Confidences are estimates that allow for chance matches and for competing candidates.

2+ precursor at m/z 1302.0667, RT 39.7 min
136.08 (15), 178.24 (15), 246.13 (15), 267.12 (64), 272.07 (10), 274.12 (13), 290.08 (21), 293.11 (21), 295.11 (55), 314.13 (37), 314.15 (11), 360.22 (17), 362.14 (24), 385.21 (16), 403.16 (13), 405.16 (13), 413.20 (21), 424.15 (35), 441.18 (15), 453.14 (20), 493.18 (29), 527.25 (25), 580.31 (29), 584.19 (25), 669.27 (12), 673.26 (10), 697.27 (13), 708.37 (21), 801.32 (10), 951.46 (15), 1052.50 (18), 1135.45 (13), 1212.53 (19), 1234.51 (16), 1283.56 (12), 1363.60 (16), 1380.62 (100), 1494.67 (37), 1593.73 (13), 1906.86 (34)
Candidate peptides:
#1 MYEC[Carbamidomethyl]LPTDVNPAC[Carbamidomethyl]TNEQGYNVK | 0.99
Elemental formula: C109H167N29O39S3
Mass error: +1.9 ppm
Share of listed intensity explained: 82%
Bond coverage: 14 of 21
Order taken from the database: M1-Y2, P6-D8, N15-E16, G18-Y19, N20-K22
Assigned peaks:
- y12, 1380.62
- a2, 267.12
- b2, 295.11
- PTD internal, 314.13
- y13, 1494.67
- b3, 424.15
- y17, 1906.86
- y5, 580.31
- PTDVN internal, 527.25
- b4, 584.19
- YE internal, 293.11
- y6, 708.37
- EC[Carbamidomethyl] internal, 290.08
- PTDV internal, 413.20
- YEC[Carbamidomethyl] internal, 453.14
- y10, 1212.53
- y9, 1052.50
- y3, 360.22
- y12-NH3, 1363.60
- y8, 951.46
- immonium Y, 136.08
- C[Carbamidomethyl]L-CO internal, 246.13
- y14, 1593.73
- EC[Carbamidomethyl]L internal, 403.16
- C[Carbamidomethyl]L internal, 274.12
- b5, 697.27
- a5, 669.27
- y11, 1283.56
- EC[Carbamidomethyl]-H2O internal, 272.07
- PAC[Carbamidomethyl]TNE internal, 673.26

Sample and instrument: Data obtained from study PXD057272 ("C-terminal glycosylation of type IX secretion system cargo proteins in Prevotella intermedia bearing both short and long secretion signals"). This one is from Prevotella intermedia ATCC 25611 = DSM 20706. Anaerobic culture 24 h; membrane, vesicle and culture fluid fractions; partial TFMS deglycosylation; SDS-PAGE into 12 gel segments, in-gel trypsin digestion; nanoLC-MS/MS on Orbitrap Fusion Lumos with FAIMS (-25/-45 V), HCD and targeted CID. The protease here was trypsin. Acquisition instrument: Orbitrap Fusion Lumos.